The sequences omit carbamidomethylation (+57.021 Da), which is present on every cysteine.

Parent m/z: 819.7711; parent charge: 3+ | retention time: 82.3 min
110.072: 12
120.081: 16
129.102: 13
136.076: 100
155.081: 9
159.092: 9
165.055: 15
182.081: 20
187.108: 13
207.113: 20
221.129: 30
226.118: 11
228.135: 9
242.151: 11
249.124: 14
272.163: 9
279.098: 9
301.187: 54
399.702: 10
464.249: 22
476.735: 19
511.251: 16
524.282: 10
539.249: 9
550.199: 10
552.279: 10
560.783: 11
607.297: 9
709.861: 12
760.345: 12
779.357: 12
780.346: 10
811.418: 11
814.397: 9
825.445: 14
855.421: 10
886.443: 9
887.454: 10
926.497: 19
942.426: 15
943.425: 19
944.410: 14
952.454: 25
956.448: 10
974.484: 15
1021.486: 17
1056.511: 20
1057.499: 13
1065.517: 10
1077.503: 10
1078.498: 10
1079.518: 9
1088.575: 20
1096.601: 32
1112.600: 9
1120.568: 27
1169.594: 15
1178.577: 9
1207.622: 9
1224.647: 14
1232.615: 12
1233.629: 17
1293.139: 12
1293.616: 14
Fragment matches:
- 301.187: y3 +PGK
- 464.249: y4 +Y
- 825.445: y7 +FTL
- 926.497: y8 +T
- 1096.601: y10 +GL
- 1224.647: y11 +Q
- 1021.486: b9
- 511.251: b9++
- 1120.568: b10 +V
- 560.783: b10++
- 1233.629: b11 +L
- 709.861: b13++ +QG
- 129.102: y1-H2O
- 187.108: y2-NH3
- 1207.622: y11-NH3
- 207.113: a2
- 155.081: internal-PG
- 221.129: internal-TF-CO
- 228.135: internal-VQ
- 242.151: internal-LQ
- 249.124: internal-TF
- 110.072: imm(H)
- 120.081: imm(F)
- 136.076: imm(Y)
Putative peptide: AYPNHPNVQVLQGLTFTLYPGK
How sure: high
PTMs: none
Formula: C115H173N29O31
Calculated monoisotopic mass: 2456.2852 Da
Precursor mass error: +2.5 ppm
Intensity explained: 51%
Cleavages seen: 9 of 21
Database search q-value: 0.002
Neutral mass: 2456.291 Da
Peptide ends: one end was not made by the enzyme
Residues whose order the peaks leave open: A1-Q9, F16-L18, P20-K22

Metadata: The sample comes from Rattus norvegicus. Sample conditions: material: decellularized polycaprolactone fiber reinforced biotube. The sample was digested using trypsin. Acquired on Orbitrap Fusion with HCD.